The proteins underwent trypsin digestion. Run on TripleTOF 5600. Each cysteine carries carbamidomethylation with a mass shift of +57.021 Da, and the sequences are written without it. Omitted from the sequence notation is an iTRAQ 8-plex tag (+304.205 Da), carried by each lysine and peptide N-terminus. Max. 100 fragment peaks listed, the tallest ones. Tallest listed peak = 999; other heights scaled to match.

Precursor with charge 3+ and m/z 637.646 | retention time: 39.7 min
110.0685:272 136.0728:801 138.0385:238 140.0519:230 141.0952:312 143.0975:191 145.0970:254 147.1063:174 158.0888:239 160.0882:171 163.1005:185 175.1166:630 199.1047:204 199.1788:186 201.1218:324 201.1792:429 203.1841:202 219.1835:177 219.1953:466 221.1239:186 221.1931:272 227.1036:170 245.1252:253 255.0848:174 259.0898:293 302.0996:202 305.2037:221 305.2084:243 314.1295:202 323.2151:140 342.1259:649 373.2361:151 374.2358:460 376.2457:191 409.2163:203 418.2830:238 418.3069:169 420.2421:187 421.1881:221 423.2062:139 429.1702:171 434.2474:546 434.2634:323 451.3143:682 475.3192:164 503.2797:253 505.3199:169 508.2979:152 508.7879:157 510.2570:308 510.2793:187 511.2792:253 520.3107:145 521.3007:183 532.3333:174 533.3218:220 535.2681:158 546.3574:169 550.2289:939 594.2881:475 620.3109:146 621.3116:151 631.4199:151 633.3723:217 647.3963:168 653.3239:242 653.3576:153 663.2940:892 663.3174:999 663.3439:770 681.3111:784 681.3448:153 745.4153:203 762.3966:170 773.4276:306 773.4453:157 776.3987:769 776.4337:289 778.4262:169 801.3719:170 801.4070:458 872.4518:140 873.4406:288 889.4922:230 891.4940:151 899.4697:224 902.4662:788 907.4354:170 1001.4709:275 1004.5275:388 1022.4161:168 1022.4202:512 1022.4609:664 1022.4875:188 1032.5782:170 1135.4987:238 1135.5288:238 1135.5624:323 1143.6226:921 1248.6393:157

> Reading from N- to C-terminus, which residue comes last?
Arginine, i.e. R.

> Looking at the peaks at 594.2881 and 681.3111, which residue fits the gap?
The gap is 87.0230, which matches serine (S), residue mass 87.0320.

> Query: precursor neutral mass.
Neutral mass = 3 × (m/z − 1.00728) = 1909.916 Da.

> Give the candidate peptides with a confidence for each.
#1 ECSPEDLLIEMDR (0.99)

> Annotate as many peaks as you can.
175.1166 (y1), 421.1881 (y3), 434.2474 (b1), 550.2289 (y4), 594.2881 (b2), 653.3239 (a3), 663.3174 (y5), 681.3111 (b3), 776.3987 (y6), 872.4518 (y7-17), 889.4922 (y7), 1004.5275 (y8), 1022.4202 (b6), 1135.5288 (b7)

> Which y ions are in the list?
y1, y3, y4, y5, y6, y7 and y8.